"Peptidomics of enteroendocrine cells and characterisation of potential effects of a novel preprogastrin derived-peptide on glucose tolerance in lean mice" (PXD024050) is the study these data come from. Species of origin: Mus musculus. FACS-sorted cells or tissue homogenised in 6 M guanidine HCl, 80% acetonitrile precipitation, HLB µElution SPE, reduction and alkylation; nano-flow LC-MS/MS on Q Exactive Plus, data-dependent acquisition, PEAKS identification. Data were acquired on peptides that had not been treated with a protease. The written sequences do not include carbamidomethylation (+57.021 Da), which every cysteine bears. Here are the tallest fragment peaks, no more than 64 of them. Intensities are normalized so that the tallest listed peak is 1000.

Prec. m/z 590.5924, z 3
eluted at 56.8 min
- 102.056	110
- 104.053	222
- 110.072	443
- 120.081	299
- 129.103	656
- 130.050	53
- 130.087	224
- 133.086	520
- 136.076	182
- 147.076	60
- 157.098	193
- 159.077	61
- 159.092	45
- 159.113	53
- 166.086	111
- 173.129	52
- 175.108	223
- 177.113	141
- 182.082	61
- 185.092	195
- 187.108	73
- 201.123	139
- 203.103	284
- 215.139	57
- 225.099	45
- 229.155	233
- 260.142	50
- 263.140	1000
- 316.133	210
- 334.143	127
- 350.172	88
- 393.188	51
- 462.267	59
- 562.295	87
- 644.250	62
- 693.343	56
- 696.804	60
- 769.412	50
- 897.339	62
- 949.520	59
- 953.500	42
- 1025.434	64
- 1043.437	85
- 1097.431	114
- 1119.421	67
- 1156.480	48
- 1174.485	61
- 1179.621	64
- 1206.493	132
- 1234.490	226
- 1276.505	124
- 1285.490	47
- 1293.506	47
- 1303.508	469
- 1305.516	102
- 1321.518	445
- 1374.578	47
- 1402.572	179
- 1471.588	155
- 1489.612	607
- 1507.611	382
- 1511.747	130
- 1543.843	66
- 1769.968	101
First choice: TTMMKEEMDHSVSPF (99%)
Modifications: none
Monoisotopic mass: 1768.7470 Da
Error: +4.7 ppm
Observed mass: 1768.755 Da
Residues whose order the peaks leave open: M4-D9
Peak labels:
- 102.056	110 [Imm-E]
- 104.053	222 [Imm-M]
- 110.072	443 [Imm-H]
- 120.081	299 [Imm-F]
- 129.103	656 [unknown]
- 130.050	53 [unknown]
- 130.087	224 [unknown]
- 133.086	520 [unknown]
- 136.076	182 [unknown]
- 147.076	60 [unknown]
- 157.098	193 [unknown]
- 159.077	61 [unknown]
- 159.092	45 [unknown]
- 159.113	53 [SV-CO internal]
- 166.086	111 [y1+]
- 173.129	52 [unknown]
- 175.108	223 [a2+]
- 177.113	141 [unknown]
- 182.082	61 [unknown]
- 185.092	195 [b2-H2O+]
- 187.108	73 [SV internal]
- 201.123	139 [unknown]
- 203.103	284 [b2+]
- 215.139	57 [unknown]
- 225.099	45 [HS internal]
- 229.155	233 [unknown]
- 260.142	50 [MK internal]
- 263.140	1000 [y2+]
- 316.133	210 [b3-H2O+]
- 334.143	127 [b3+]
- 350.172	88 [y3+]
- 393.188	51 [unknown]
- 462.267	59 [unknown]
- 562.295	87 [unknown]
- 644.250	62 [unknown]
- 693.343	56 [unknown]
- 696.804	60 [unknown]
- 769.412	50 [unknown]
- 897.339	62 [unknown]
- 949.520	59 [unknown]
- 953.500	42 [unknown]
- 1025.434	64 [unknown]
- 1043.437	85 [unknown]
- 1097.431	114 [b9+]
- 1119.421	67 [unknown]
- 1156.480	48 [unknown]
- 1174.485	61 [unknown]
- 1179.621	64 [unknown]
- 1206.493	132 [a10+]
- 1234.490	226 [b10+]
- 1276.505	124 [unknown]
- 1285.490	47 [unknown]
- 1293.506	47 [unknown]
- 1303.508	469 [b11-H2O+]
- 1305.516	102 [unknown]
- 1321.518	445 [b11+]
- 1374.578	47 [unknown]
- 1402.572	179 [b12-H2O+]
- 1471.588	155 [unknown]
- 1489.612	607 [b13-H2O+]
- 1507.611	382 [b13+]
- 1511.747	130 [unknown]
- 1543.843	66 [unknown]
- 1769.968	101 [unknown]